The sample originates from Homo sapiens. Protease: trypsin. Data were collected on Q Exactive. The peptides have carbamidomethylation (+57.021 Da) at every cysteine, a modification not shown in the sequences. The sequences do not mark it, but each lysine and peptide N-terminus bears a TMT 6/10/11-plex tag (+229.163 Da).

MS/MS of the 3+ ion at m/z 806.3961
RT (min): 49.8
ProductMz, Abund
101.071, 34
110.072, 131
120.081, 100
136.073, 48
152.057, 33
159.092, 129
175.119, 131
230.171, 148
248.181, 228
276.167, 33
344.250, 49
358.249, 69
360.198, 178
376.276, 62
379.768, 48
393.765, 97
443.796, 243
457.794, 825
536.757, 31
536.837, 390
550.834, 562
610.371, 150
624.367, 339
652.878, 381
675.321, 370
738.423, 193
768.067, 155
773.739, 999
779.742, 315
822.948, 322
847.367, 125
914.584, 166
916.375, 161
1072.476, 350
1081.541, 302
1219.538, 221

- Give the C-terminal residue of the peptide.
  The residue is arginine (R).

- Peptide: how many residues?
  17 residues in total.

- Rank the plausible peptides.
  1. KGAAQWFGVS[Phospho]GDWEGQR 0.99

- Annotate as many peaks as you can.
  prec-98^3 at 773.739; b5^2 at 457.794; b6^2 at 550.834; b8^2 at 652.878; y5 at 675.321; y10-98 at 1072.476; b7^2 at 624.367; b12-98^2 at 822.948; y11-98 at 1219.538; y3 at 360.198; b5 at 914.584; cleaved tag at 230.171; y1 at 175.119; immonium W at 159.092; y7 at 847.367; immonium F at 120.081; b4^2 at 393.765; b3^2 at 358.249; immonium Q at 101.071